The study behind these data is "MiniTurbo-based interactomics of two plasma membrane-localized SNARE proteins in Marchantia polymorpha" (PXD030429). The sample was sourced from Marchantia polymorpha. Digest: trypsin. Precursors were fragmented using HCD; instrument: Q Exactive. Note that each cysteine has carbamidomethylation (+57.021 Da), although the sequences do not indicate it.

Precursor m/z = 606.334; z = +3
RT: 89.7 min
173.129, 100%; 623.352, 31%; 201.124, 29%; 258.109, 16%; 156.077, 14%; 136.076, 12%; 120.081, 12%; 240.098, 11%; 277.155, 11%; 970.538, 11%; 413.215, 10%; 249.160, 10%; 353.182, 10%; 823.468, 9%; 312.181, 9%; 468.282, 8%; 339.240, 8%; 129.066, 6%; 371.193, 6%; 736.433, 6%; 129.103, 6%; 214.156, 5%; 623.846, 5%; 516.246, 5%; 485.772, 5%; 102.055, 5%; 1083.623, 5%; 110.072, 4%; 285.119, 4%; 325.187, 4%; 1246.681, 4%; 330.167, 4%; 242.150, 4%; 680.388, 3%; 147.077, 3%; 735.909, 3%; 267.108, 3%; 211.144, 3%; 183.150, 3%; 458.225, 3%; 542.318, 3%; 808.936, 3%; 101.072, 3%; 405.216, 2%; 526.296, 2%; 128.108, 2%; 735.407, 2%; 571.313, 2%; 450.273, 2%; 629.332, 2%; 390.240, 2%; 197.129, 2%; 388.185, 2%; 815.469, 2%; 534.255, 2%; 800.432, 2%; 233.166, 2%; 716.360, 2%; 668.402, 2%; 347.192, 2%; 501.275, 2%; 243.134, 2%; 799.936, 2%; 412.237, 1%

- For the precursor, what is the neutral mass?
  A neutral mass of 1815.980 Da follows from (m/z − 1.00728) × 3.

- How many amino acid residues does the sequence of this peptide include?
  Its length is 15 residues.

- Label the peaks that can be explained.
  y1 +H = 156.077, y2 +E = 285.119, y3 +K = 413.215, y4 +I = 526.296, y5 +P = 623.352, y5++ = 312.181, y6 +L = 736.433, y7 +S = 823.468, y7++ = 412.237, y8 +F = 970.538, y8++ = 485.772, y9 +L = 1083.623, y9++ = 542.318, y10 +Y = 1246.681, y10++ = 623.846, y11++ +I = 680.388, y13++ +EQ = 808.936, b2 +SL = 201.124, b3 +E = 330.167, b4 +Q = 458.225, b5 +I = 571.313, y2-H2O = 267.108, y12-H2O++ = 735.407, y12-NH3++ = 735.909, y13-H2O++ = 799.936, y13-NH3++ = 800.432, b6-H2O = 716.360, a2 = 173.129, internal LP-CO = 183.150, internal LP = 211.144, internal QI-CO = 214.156, internal EQ-H2O = 240.098, internal QI = 242.150, internal LE = 243.134, internal IY-CO = 249.160, internal EQ = 258.109, internal IY = 277.155, internal PIK = 339.240, internal LEQ-H2O = 353.182, internal LEQ = 371.193, internal IYL = 390.240, internal QIY = 405.216, internal PIKE = 468.282, internal EQIY = 534.255, Imm-Q = 101.072, Imm-E = 102.055, Imm-H = 110.072, Imm-F = 120.081, Imm-Y = 136.076

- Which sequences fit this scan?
  SLEQIYLFSLPIKEH (firm, 99%)

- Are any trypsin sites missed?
  Missed cleavage count: 1; located after K13.

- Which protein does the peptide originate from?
  Small ribosomal subunit protein uS5 (AXG93_1390s1030, A0A176W7S6), residues 66 to 80; it is shared, with other genes numbering 2.

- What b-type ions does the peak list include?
  b2, b3, b4 and b5.